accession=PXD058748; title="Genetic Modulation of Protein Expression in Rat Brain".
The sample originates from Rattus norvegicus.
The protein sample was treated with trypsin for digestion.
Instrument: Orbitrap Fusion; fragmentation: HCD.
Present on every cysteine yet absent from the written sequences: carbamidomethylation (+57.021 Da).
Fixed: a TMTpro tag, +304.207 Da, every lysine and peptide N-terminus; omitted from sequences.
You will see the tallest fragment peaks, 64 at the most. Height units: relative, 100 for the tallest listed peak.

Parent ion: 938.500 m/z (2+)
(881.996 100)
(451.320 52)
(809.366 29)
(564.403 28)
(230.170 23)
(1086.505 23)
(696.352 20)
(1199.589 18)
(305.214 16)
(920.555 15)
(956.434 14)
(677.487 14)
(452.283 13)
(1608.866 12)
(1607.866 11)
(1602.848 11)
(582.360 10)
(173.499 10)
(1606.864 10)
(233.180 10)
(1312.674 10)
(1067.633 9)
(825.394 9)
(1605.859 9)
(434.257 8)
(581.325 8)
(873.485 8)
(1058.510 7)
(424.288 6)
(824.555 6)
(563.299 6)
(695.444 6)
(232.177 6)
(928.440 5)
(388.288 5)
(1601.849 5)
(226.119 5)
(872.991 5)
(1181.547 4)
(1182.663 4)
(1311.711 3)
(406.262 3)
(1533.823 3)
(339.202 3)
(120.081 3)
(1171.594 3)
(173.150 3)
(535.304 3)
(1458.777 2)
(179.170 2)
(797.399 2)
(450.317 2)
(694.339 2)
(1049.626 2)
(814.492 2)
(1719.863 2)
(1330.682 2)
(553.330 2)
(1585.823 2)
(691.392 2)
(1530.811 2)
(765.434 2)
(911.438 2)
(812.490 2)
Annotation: [(451.320, "y1"), (582.360, "y2"), (695.444, "y3"), (920.555, "y5"), (1067.633, "y6"), (434.257, "b1"), (563.299, "b2"), (694.339, "b3"), (809.366, "b4"), (956.434, "b5"), (1181.547, "b7"), (406.262, "a1"), (535.304, "a2"), (928.440, "a5"), (339.202, "PQL internal"), (120.081, "imm. F"), (305.214, "tag ion")]
Call: EEMDFPQLMK
Probability correct: 0.90
Also possible: nothing close
Modifications: only the fixed ones; Bond coverage: 8 of 9; Order not fixed by the main ion series: P6-Q7